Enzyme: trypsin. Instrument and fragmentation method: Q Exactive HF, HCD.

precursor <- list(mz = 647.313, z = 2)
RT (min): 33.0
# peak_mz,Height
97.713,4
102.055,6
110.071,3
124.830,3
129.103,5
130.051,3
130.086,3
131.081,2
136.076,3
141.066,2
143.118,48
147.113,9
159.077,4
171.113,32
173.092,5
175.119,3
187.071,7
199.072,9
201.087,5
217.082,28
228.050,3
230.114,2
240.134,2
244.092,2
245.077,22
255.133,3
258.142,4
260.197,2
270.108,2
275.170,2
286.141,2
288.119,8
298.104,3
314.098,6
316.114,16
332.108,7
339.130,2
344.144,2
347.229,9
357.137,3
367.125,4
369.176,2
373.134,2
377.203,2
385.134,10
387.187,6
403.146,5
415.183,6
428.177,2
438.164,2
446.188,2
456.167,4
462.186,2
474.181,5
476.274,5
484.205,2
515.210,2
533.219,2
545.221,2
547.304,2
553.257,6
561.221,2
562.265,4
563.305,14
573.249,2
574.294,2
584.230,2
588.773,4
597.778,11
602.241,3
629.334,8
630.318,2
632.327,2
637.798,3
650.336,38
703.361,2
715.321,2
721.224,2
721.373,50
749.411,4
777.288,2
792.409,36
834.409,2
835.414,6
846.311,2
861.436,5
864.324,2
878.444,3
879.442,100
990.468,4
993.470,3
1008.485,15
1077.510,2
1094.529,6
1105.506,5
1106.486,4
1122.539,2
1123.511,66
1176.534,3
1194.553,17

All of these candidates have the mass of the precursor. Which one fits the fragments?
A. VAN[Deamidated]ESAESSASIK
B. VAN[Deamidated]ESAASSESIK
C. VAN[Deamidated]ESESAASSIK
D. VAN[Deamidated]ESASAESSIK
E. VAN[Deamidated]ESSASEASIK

Select B (VAN[Deamidated]ESAASSESIK). How many b and y ions does each candidate match? 15 for A, 18 for B, 13 for C, 16 for D and 14 for E.

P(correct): 0.99
Labelled peaks: immonium E = 102.055, y1-H2O = 129.103, y1-NH3 = 130.086, int. SA-CO = 131.081, int. SA-H2O = 141.066, a2 = 143.118, y1 = 147.113, int. SA = 159.077, b2 = 171.113, int. AN[Deamidated] = 187.071, int. ES-H2O = 199.072, int. ES = 217.082, int. SAA = 230.114, int. N[Deamidated]E = 245.077, a3 = 258.142, y2 = 260.197, int. ESA-H2O = 270.108, b3 = 286.141, int. ESA = 288.119, int. AN[Deamidated]E-H2O = 298.104, int. N[Deamidated]ES-H2O = 314.098, int. AN[Deamidated]E = 316.114, int. N[Deamidated]ES = 332.108, y3 = 347.229, a4 = 387.187, int. AN[Deamidated]ES = 403.146, b4 = 415.183, y4 = 476.274, b5-H2O = 484.205, y11-H2O++ = 553.257, y11++ = 562.265, y5 = 563.305, b6 = 573.249, y12-H2O++ = 588.773, y12++ = 597.778, y6-H2O = 632.327, y6 = 650.336, y7-H2O = 703.361, y7 = 721.373, y8 = 792.409, y9-H2O = 861.436, y9 = 879.442, y10-H2O = 990.468, y10 = 1008.485, y11-H2O = 1105.506, y11-NH3 = 1106.486, y11 = 1123.511, y12-H2O = 1176.534, y12 = 1194.553